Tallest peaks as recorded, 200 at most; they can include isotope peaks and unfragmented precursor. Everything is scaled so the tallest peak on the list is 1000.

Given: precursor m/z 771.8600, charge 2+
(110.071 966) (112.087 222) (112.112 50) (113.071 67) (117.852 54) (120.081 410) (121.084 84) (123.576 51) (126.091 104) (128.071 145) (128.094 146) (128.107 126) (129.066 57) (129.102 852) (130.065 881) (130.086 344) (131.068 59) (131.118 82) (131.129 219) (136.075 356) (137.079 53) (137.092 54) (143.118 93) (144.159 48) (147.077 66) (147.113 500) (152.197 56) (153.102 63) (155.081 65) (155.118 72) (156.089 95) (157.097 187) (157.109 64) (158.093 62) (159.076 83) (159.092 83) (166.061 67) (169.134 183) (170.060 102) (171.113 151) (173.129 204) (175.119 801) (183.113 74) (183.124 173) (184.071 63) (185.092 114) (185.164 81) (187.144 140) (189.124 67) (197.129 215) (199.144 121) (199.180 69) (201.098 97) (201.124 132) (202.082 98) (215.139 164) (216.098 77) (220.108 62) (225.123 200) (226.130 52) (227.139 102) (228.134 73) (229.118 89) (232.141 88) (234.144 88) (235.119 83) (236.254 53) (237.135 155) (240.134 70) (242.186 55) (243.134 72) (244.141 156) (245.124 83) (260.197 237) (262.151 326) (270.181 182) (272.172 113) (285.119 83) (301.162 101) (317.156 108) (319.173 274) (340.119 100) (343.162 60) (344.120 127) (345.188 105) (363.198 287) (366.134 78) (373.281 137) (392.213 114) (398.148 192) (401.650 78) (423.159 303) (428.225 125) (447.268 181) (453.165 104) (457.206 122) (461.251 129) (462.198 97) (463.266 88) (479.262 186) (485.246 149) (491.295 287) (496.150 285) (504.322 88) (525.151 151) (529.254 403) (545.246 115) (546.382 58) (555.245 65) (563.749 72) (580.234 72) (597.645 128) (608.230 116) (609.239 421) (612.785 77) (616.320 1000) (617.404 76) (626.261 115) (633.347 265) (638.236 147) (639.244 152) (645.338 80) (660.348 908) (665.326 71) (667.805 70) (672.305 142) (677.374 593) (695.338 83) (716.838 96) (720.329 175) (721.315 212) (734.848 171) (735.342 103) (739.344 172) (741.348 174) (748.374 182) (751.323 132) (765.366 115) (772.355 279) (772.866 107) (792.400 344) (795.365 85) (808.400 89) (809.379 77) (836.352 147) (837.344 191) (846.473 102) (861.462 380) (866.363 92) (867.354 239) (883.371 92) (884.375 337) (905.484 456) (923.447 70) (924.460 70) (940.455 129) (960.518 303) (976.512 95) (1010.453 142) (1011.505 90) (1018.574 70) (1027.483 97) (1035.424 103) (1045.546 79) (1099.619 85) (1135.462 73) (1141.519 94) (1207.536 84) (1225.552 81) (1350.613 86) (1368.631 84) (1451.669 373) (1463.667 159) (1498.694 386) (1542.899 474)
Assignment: GVISDILDWKTSR with an iron(III) ion in place of three protons (+52.911 Da); the site is not settled
Est. probability: 90%
Protein match: Acetyl-CoA carboxylase 1 (ACACA, Q13085)
Protein positions: 2200-2212
Neutral mass: 1541.705 Da
Labelled peaks: 175.119 y1, 262.151 y2, 363.198 y3, 491.295 y4, 677.374 y5, 792.400 y6, 905.484 y7, 1018.574 y8, 157.097 b2, 270.181 b3, 525.151 b5, 638.236 b6, 751.323 b7, 157.109 y1-H2O, 158.093 y1-NH3, 244.141 y2-H2O, 245.124 y2-NH3, 345.188 y3-H2O, 660.348 y5-NH3, 129.102 a2, 242.186 a3, 112.087 imm. R-NH3, 159.092 imm. W

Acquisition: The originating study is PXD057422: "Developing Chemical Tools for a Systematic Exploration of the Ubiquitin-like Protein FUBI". Sample organism: Homo sapiens. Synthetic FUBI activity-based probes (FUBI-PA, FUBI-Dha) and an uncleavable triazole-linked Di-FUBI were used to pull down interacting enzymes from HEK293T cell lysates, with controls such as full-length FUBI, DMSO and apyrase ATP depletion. Experimental condition: strain: HEK293T; material: cell lysate pulldown; extract: neutravidin affinity pulldown. The protease used was trypsin. The spectra were recorded on Orbitrap Exploris 480. Fragment m/z values are singly charged equivalents where a charge could be assigned, and as recorded otherwise.